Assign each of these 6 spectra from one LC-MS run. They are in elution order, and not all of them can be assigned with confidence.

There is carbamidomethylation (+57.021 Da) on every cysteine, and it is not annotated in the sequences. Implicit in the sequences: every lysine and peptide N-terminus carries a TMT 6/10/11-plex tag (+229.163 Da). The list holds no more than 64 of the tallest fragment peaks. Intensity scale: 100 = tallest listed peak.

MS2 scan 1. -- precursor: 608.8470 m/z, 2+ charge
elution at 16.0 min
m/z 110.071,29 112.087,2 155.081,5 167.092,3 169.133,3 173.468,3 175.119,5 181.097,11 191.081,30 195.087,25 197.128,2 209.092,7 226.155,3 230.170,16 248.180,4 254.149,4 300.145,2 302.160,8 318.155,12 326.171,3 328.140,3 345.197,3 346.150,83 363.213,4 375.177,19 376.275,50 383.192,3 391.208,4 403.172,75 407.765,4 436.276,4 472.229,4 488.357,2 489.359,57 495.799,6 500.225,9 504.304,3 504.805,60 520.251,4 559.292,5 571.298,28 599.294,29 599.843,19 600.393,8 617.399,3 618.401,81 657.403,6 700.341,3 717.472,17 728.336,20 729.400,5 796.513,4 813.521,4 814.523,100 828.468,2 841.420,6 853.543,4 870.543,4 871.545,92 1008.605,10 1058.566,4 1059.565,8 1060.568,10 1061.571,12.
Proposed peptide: unassigned
Measured neutral mass: 1215.679 Da

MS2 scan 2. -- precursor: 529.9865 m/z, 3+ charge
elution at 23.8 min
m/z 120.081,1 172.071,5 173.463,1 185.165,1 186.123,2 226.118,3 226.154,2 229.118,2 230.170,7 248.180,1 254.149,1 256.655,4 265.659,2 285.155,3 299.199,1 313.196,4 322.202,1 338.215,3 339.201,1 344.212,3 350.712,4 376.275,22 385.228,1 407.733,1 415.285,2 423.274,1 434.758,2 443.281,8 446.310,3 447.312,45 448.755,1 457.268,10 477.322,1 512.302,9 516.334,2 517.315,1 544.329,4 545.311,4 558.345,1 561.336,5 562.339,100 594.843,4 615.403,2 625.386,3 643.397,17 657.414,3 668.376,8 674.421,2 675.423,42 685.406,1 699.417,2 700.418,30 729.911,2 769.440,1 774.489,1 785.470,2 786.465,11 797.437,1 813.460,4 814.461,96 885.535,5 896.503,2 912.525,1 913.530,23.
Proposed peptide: NVSLGNVLN[+0.9840]AK (0.99)
Mods: deamidation on N9
Formula: C64[13C]8H124N16[15N]2O21
Measured neutral mass: 1586.938 Da
Residues the ladder does not order: S3-L4
Ion assignments:
  172.071 int. GN
  229.118 int. LN[+0.9840]
  230.170 tag ion
  285.155 int. LGN
  338.215 y4^2
  344.212 b1
  376.275 y1
  415.285 a2
  443.281 b2
  447.312 y2
  512.302 b3-H2O
  544.329 y3-H2O
  545.311 y3-NH3
  562.339 y3
  615.403 a4
  625.386 b4-H2O
  643.397 b4
  657.414 y4-H2O
  675.423 y4
  700.418 b5
  774.489 y5
  786.465 a6
  797.437 b6-NH3
  814.461 b6
  885.535 a7
  896.503 b7-NH3
  913.530 b7

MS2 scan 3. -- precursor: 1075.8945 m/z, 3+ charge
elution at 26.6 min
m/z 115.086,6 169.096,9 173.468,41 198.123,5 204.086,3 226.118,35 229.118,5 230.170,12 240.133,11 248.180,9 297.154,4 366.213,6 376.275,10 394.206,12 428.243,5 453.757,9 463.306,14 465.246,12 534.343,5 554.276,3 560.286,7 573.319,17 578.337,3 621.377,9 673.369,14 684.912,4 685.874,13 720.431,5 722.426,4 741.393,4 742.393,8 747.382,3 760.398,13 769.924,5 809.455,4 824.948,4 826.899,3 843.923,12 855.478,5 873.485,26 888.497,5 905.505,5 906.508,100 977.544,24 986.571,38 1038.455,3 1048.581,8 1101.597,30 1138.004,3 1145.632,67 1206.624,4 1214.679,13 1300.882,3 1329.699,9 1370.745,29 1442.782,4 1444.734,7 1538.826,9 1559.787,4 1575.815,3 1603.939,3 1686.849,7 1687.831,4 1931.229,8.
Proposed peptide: SNELSLIDLDDNQPAPQPAAPSTSASK with an M+1 precursor (0.99)
Mods: only the fixed ones
Formula: C132[13C]8H228N34[15N]2O50
Measured neutral mass: 3224.662 Da (M+1 peak)
Residues the ladder does not order: S1-E3, N12-Q13, P14-A15, P16-Q17
Ion assignments:
  169.096 int. PA
  198.123 int. QP-CO
  226.118 int. QP
  229.118 int. ID
  230.170 tag ion
  240.133 int. PAA
  297.154 int. QPA
  376.275 y1
  394.206 int. QPAP
  453.757 y7^2
  463.306 y2
  465.246 int. PQPAA
  534.343 y3
  560.286 b3
  573.319 y10^2
  621.377 y4
  673.369 b4
  685.874 y12^2
  722.426 y5
  742.393 b5-H2O
  760.398 b5
  769.924 y14^2
  809.455 y6
  824.948 y15-H2O^2
  855.478 b6-H2O
  873.485 b6
  888.497 y7-H2O
  906.508 y7
  977.544 y8
  986.571 b7
  1048.581 y9
  1101.597 b8
  1145.632 y10
  1214.679 b9
  1329.699 b10
  1370.745 y12
  1444.734 b11
  1538.826 y14
  1686.849 b13

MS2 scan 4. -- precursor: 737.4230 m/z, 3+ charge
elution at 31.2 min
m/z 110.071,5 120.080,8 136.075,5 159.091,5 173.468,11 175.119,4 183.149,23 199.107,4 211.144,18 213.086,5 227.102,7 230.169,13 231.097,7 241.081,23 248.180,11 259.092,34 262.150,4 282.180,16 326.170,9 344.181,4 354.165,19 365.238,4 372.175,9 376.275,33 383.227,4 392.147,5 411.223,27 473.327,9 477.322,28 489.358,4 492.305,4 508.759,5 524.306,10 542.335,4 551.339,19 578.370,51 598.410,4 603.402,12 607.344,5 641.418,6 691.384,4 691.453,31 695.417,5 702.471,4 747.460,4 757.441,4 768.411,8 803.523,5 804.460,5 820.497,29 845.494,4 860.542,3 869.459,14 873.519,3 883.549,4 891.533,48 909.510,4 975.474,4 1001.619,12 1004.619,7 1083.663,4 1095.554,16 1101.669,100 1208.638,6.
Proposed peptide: YVFETPEIPTTVNLK with an M+1 precursor (0.99)
Mods: only the fixed ones
Formula: C98[13C]8H167N19[15N]2O29
Measured neutral mass: 2209.247 Da (M+1 peak)
Residues the ladder does not order: Y1-V2, F3-E4, P6-E7, P9-T10
Ion assignments:
  120.080 immonium F
  136.075 immonium Y
  230.169 tag ion
  365.238 a1
  376.275 y1
  489.358 y2
  492.305 b2
  603.402 y3
  702.471 y4
  768.411 b4
  803.523 y5
  869.459 b5
  1001.619 y7
  1095.554 b7
  1208.638 b8

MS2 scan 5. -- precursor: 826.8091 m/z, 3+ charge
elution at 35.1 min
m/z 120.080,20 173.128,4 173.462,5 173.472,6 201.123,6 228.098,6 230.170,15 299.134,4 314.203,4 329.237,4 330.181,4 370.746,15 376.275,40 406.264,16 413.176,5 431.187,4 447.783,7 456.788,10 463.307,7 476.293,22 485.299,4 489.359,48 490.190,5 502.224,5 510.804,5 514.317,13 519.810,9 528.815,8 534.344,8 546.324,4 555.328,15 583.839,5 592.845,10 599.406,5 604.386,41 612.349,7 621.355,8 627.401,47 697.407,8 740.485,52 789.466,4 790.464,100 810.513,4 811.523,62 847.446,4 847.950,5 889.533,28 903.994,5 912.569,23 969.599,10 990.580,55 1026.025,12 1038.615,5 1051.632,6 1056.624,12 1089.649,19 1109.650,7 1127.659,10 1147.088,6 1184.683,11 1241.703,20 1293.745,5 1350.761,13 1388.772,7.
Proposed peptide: VANILATGSAGGFVTVWDLK with an M+1 precursor (0.99)
Mods: only the fixed ones
Formula: C109[13C]8H187N25[15N]2O31
Measured neutral mass: 2477.405 Da (M+1 peak)
Residues the ladder does not order: A2-N3
Ion assignments:
  120.080 immonium F
  173.128 int. VT-CO
  201.123 int. VT
  230.170 tag ion
  329.237 b1
  376.275 y1
  489.359 y2
  514.317 b3
  599.406 a4
  604.386 y3
  627.401 b4
  740.485 b5
  790.464 y4
  811.523 b6
  889.533 y5
  912.569 b7
  969.599 b8
  990.580 y6
  1038.615 b9-H2O
  1056.624 b9
  1089.649 y7
  1109.650 b10-H2O
  1127.659 b10
  1184.683 b11
  1241.703 b12
  1293.745 y9
  1350.761 y10
  1388.772 b13

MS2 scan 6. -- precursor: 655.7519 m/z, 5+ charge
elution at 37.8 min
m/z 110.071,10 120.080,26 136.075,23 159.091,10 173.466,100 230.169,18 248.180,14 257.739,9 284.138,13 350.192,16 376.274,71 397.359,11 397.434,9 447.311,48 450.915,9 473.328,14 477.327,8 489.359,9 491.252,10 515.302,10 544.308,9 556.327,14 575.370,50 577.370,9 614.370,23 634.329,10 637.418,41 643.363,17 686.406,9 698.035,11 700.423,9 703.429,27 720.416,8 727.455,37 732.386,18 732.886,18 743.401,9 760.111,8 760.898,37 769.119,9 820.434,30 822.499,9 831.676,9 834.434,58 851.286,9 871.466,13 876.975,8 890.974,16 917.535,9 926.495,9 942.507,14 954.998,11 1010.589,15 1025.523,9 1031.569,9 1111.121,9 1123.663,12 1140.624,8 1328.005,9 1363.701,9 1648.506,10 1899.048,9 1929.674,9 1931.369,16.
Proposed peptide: GPTASLDAVVGHEGFLAGASAGYNVQQAK with an M+1 precursor (0.90); or GPTASLDAVVGHEGFLAGASAGYN[+0.9840]VQQAK (0.05)
The extra dalton could be deamidation or an isotope peak.
Mods: only the fixed ones
Formula: C139[13C]8H231N37[15N]2O45
Measured neutral mass: 3273.723 Da (M+1 peak)
Residues the ladder does not order: G1-A4, L6-D7, V9-E13, A19-V25
Ion assignments, assuming the first:
  110.071 immonium H
  120.080 immonium F
  136.075 immonium Y
  230.169 tag ion
  376.274 y1
  447.311 y2
  556.327 b4
  575.370 y3
  643.363 b5
  686.406 y4-NH3
  703.429 y4
  732.386 b13^2
  732.886 b13^2 13C
  760.898 b14^2
  834.434 b15^2
  871.466 b7
  890.974 b16^2
  926.495 b17^2
  942.507 b8
  954.998 b18^2

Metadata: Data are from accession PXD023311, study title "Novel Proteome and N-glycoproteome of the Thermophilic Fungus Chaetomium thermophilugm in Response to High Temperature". The sample under study is from Thermochaetoides thermophila. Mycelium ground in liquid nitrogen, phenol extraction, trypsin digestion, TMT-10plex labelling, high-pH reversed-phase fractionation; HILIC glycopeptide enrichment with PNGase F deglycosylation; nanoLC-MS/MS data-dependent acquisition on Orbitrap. The enzyme used for digestion was trypsin. Fragmentation: HCD; instrument: Q Exactive Plus.